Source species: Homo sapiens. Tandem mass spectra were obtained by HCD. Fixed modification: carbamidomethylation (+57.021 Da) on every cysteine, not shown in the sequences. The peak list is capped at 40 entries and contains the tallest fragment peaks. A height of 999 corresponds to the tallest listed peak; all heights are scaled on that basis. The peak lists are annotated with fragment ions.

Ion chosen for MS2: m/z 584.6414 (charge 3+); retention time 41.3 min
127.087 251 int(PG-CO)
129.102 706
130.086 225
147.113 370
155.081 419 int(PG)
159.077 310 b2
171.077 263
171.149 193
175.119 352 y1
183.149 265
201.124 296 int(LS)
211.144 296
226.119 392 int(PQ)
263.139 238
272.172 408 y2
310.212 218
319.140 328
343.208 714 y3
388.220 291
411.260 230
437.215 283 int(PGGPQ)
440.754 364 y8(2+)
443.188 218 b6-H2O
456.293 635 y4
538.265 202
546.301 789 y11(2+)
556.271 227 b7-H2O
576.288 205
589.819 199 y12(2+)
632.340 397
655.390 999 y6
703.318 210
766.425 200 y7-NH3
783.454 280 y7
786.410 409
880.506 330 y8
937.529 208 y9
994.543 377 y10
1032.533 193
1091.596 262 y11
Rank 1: TGSSGALSPGGPQAQIAPR (confident, 99%)
Elemental formula: C73H122N24O26 | Precursor error: +3.5 ppm | Matched intensity: 62% | Bond coverage: 12 of 18 | Precursor neutral mass: 1750.902 Da